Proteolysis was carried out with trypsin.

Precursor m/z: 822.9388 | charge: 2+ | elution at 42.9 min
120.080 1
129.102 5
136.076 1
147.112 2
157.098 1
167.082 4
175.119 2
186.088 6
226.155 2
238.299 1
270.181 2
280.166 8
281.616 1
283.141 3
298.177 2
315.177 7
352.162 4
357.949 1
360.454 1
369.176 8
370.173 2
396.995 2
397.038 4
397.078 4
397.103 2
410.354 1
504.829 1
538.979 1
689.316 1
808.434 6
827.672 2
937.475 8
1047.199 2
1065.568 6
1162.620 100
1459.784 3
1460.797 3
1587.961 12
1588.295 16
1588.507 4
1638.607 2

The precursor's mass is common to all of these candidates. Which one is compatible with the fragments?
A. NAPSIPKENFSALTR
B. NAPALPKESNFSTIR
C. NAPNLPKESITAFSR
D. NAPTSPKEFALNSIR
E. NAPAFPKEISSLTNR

Answer A: NAPSIPKENFSALTR.

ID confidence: 0.99
Annotated peaks: 120.080 (immonium F), 175.119 (y(1)), 186.088 (b(2)), 226.155 (internal PK), 280.166 (internal PSI-H2O), 283.141 (b(3)), 298.177 (internal PSI), 352.162 (b(4)-H2O), 370.173 (b(4)), 808.434 (y(7)), 937.475 (y(8)), 1065.568 (y(9)), 1162.620 (y(10)), 1459.784 (y(13)), 1460.797 (y(13) isotope)